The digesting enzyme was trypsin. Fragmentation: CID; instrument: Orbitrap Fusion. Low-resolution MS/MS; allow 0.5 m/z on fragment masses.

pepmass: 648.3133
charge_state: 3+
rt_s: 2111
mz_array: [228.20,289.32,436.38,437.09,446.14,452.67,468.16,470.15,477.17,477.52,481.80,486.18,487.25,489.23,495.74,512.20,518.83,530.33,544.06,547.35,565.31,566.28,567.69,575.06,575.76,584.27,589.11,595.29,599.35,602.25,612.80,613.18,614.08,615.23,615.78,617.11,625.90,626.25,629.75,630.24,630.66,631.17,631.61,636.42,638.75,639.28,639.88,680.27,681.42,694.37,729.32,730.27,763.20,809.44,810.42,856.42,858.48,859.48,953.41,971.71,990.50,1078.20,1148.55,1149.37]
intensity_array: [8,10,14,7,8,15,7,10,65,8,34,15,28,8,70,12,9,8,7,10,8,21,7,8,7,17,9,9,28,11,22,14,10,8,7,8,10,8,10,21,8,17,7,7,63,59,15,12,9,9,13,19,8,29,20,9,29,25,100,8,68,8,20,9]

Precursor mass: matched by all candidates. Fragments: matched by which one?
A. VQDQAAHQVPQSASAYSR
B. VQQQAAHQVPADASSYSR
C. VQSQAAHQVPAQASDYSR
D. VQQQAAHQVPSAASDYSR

Answer: B
The number of matched b and y ions is 5 for A, 15 for B, 4 for C and 13 for D.

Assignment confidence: very strong
Annotated peaks:
- 512.20: y4
- 599.35: y5
- 856.42: y8
- 953.41: y9
- 477.17: y9++
- 730.27: y14++
- 858.48: y16++
- 228.20: b2
- 626.25: b6
- 763.20: b7
- 446.14: b8++
- 990.50: b9
- 495.74: b9++
- 468.16: y9-H2O++